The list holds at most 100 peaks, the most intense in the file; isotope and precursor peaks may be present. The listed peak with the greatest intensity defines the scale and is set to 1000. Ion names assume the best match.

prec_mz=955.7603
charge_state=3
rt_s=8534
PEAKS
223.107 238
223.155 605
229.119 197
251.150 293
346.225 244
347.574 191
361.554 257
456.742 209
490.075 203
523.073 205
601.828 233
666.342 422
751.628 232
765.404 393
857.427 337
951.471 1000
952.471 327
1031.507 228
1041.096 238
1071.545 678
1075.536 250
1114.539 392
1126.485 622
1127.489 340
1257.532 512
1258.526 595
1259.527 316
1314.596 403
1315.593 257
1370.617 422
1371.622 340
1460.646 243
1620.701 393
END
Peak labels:
1126.485 y9
1257.532 y10 +M
1370.617 y11 +L
1620.701 y13 +SY
251.150 b2 +HI
666.342 b6
765.404 b7 +V
951.471 b9 +AD
1114.539 b10 +Y
346.225 b3-H2O
1314.596 b12-H2O
223.155 a2
952.471 b9 13C
1127.489 y9 13C
1258.526 y10 13C
1259.527 y10 13C2
1315.593 b12-H2O 13C
1371.622 y11 13C
Top candidate: HILGMNVADYMSYLMEEDEDAYKK [fairly high, 90%]
Precursor mass error: -4.1 ppm
Intensity explained: 67%
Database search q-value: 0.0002
Protein match: Large ribosomal subunit protein uL18 (RPL5, A0A671XQT6)
Protein positions: 198-221
Precursor neutral mass: 2864.259 Da

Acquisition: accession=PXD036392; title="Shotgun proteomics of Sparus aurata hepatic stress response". Sample origin: Sparus aurata. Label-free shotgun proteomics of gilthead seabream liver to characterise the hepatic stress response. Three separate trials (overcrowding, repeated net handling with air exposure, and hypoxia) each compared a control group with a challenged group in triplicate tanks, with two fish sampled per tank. Digestion of the proteins employed trypsin. Measurements were performed with Q Exactive as the instrument.